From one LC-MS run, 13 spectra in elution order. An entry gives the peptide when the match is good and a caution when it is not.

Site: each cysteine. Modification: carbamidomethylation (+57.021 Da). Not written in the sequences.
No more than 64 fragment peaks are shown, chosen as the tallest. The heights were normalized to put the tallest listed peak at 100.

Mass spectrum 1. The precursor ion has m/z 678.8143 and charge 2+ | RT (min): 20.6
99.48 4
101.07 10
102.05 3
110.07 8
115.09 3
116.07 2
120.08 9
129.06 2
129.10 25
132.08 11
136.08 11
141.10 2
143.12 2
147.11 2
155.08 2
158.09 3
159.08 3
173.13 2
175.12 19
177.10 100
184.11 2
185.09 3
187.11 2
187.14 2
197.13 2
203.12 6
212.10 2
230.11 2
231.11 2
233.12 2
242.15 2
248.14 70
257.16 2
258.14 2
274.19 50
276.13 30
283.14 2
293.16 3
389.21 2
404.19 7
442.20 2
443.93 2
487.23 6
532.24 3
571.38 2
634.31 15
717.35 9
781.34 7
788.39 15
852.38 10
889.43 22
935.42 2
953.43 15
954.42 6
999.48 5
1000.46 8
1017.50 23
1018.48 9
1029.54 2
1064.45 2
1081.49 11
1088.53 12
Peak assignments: -
Suggested sequence: no reliable match

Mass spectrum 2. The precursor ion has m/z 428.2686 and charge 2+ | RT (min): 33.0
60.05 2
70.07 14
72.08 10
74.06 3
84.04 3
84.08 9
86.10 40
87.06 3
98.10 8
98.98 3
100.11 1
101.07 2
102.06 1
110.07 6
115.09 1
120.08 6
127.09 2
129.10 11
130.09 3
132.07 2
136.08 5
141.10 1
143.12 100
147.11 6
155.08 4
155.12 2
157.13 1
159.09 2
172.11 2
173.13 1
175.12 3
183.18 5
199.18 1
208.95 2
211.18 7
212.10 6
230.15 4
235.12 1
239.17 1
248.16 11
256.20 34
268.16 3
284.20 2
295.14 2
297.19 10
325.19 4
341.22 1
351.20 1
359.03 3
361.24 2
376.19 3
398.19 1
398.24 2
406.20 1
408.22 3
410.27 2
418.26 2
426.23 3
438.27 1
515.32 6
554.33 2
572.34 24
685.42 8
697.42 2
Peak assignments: -
Suggested sequence: not identified

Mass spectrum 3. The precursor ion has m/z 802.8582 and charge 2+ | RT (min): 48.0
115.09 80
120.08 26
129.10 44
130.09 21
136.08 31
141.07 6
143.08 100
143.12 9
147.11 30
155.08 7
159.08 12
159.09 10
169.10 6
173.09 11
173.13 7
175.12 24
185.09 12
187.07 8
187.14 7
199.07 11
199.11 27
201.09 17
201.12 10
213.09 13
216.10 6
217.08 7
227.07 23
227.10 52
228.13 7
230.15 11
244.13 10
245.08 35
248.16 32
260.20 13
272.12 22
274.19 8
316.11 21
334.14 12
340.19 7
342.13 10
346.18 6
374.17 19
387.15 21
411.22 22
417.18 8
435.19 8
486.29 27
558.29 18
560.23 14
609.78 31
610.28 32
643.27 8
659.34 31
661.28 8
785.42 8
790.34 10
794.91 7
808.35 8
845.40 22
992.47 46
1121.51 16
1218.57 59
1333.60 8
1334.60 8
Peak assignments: -
Suggested sequence: unassigned

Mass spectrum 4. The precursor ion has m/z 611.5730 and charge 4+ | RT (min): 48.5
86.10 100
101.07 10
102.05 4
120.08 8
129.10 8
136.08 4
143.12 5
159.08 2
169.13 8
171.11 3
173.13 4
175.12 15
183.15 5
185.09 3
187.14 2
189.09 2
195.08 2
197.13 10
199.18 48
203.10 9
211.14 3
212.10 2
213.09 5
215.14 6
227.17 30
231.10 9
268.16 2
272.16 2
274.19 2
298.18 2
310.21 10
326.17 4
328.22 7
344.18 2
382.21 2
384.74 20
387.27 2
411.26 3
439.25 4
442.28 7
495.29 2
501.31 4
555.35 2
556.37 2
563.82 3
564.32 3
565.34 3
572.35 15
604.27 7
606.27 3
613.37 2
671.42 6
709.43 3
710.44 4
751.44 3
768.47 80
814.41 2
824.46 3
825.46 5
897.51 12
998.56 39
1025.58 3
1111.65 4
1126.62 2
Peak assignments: -
Suggested sequence: no peptide assigned

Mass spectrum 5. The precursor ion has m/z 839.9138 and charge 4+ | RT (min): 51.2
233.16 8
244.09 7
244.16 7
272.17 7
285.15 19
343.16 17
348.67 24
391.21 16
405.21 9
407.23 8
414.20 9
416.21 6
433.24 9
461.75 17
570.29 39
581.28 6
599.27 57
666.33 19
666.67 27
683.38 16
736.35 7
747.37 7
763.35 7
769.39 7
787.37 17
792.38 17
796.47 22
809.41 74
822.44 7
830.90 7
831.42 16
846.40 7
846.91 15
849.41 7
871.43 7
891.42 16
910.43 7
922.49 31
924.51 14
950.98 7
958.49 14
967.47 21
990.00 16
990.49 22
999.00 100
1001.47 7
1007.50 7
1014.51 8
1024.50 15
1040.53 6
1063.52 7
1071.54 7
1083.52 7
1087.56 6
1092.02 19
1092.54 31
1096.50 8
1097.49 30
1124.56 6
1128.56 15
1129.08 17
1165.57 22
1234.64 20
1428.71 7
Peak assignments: -
Suggested sequence: not identified

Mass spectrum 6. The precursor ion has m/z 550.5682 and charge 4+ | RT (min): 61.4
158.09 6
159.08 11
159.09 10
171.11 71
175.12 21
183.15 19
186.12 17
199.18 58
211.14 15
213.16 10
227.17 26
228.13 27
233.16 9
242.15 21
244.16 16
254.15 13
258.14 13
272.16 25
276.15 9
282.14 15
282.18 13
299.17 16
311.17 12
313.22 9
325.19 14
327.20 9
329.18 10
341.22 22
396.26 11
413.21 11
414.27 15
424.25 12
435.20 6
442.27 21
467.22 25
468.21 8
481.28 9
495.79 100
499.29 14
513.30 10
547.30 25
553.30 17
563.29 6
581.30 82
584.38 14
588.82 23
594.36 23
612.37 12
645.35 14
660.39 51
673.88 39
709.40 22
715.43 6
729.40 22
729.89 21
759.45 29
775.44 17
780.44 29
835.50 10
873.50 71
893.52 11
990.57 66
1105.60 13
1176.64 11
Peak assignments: -
Suggested sequence: no peptide assigned

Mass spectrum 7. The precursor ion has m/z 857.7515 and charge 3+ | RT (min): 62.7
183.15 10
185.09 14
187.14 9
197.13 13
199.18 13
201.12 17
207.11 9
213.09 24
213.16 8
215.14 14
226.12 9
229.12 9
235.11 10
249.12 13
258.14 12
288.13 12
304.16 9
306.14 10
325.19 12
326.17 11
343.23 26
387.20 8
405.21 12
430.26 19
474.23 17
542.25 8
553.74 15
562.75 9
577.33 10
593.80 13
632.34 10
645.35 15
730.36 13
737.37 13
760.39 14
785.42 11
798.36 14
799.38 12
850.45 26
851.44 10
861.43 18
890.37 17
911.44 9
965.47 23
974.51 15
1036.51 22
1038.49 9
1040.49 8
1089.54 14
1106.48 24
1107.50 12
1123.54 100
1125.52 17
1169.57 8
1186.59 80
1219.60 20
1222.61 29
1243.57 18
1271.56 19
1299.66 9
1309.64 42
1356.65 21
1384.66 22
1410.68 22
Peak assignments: -
Suggested sequence: no confident match
Some peaks fit a peptide that may have been co-isolated: VGFTSVSADLCFSPVK, 2+, precursor 857.42. Ions: b3 304.16, y3 343.23, b4 405.21, y5 577.33, y6 737.37, y7 850.45, y8 965.47, y9 1036.51, y10 1123.54, y11 1222.61, y12 1309.64

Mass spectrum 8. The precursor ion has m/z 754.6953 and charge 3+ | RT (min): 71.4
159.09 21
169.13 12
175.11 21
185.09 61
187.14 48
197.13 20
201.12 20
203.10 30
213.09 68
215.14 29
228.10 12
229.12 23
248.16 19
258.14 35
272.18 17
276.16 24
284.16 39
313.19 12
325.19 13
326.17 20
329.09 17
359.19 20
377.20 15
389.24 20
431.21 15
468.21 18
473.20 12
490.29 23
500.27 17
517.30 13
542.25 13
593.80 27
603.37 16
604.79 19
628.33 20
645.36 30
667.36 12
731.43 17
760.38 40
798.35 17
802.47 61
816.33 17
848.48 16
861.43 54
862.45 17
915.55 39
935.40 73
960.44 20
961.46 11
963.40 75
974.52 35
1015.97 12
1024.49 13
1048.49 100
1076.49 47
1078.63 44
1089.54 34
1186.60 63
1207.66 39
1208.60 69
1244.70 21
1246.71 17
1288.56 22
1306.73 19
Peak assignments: -
Suggested sequence: no reliable match
Some peaks fit a peptide that may have been co-isolated: TTVEYLAQLLETK, 2+, precursor 754.91. Ions: b2 203.10, y2 248.16, y3 377.20, b4 431.21, y4 490.29, y5 603.37, y6 731.43, y7 802.47, y8 915.55, y10 1207.66, y11 1306.73

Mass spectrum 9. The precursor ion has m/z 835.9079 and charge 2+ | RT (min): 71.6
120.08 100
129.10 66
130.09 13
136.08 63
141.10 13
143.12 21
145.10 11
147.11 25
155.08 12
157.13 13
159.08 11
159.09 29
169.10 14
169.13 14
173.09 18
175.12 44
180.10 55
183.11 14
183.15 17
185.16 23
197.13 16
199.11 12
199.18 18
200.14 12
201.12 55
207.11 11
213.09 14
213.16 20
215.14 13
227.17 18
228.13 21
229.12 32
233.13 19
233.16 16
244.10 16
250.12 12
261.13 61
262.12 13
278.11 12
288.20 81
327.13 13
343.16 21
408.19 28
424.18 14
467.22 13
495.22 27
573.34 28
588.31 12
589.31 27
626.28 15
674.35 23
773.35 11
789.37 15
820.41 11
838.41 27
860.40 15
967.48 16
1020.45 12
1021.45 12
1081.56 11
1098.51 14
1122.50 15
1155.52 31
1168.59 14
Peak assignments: -
Suggested sequence: unknown

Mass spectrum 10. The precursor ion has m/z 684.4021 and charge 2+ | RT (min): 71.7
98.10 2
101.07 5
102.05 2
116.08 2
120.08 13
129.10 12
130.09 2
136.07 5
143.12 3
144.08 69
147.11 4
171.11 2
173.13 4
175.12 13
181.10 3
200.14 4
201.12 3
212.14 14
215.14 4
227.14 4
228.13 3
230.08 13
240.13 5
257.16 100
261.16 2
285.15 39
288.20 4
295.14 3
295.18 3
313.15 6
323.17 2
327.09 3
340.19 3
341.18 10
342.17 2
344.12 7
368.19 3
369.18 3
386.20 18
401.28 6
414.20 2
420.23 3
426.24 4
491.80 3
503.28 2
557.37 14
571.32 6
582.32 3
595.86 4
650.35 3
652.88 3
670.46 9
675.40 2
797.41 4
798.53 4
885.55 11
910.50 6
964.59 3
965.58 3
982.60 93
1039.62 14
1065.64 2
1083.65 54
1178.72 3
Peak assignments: -
Suggested sequence: unknown
Some peaks fit a peptide that may have been co-isolated: DNNILFFNLEK, 2+, precursor 683.85. Ions: y1 147.11, b2 230.08, b3 344.12, y4 503.28, y5 650.35, y6 797.41, y7 910.50

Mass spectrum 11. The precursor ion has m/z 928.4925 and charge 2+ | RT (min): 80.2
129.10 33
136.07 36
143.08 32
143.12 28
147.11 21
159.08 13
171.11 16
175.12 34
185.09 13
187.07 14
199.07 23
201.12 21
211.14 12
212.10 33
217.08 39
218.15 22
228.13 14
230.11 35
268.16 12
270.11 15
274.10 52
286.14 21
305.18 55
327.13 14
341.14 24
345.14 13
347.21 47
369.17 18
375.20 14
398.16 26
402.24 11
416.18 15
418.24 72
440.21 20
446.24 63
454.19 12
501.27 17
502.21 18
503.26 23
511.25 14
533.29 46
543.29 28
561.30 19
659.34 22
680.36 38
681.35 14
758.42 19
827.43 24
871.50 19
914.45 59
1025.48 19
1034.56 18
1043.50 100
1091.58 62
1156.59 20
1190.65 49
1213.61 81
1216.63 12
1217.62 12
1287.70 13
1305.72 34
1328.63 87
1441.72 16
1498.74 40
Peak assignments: -
Suggested sequence: unidentified

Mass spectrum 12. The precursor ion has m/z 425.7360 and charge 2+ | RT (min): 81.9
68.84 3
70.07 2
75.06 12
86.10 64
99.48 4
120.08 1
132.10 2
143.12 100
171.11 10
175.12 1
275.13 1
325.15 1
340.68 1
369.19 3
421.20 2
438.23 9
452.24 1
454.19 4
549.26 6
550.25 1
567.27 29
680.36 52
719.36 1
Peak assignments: -
Suggested sequence: no reliable match

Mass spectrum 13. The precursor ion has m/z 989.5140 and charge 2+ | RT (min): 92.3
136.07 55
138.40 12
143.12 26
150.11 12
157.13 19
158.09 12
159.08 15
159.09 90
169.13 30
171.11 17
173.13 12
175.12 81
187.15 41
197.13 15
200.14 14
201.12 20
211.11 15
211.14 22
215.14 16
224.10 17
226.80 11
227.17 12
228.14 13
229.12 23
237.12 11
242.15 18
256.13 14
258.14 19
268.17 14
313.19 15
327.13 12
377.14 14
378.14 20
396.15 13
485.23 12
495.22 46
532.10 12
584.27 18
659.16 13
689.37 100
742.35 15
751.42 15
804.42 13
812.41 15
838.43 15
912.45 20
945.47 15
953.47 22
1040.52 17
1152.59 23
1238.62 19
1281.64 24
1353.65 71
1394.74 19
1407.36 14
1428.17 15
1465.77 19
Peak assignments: -
Suggested sequence: no reliable match

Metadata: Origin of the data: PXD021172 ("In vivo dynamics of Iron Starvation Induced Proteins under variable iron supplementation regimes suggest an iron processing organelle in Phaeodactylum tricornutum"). Sample origin: Phaeodactylum tricornutum. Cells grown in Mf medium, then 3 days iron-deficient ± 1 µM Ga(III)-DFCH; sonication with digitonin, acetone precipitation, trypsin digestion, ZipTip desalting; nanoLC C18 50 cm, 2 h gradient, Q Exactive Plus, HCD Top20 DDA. Recorded for this sample: material: cells. The sample was digested using trypsin. Instrument used: Q Exactive Plus.